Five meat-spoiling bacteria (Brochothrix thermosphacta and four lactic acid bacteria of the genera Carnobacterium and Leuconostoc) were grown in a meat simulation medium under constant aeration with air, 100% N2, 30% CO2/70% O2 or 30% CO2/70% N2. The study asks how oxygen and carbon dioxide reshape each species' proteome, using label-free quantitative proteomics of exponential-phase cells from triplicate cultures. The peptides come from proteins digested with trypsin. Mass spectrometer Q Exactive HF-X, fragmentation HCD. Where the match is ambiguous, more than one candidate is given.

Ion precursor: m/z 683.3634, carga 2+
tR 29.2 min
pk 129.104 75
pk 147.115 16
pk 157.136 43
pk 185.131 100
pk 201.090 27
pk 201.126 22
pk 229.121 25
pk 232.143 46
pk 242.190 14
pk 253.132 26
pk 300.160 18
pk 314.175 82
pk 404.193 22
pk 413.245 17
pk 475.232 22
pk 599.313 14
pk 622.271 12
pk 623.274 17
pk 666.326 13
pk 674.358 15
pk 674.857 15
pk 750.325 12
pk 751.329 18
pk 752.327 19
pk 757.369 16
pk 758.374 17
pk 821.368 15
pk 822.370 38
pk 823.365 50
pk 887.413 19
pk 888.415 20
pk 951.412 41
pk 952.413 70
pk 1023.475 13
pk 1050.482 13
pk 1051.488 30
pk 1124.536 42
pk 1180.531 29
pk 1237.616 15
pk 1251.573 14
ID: KLTTFDQEQQK [90%]
Monoisotopic mass: 1364.6936 Da; Share of listed intensity explained: 18%; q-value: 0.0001; Observed mass: 1364.712 Da; Stretches of unproven order: T4-Q10
Marked peaks: y1-H2O at 129.10; y1 at 147.12; b2 at 242.19; prec-H2O²⁺ at 674.36; prec-NH3²⁺ at 674.86; y8 at 1023.48; y9 at 1124.54; y10 at 1237.62
Probably co-isolated: IAEVEAQM[Oxidation]AGDGR, 2+, precursor 681.83. Ions: b2 at 185.13; y2 at 232.14; b3 at 314.18; y4 at 404.19; b4 at 413.25; y5 at 475.23; y6 at 622.27; y7 at 750.33; y8 at 821.37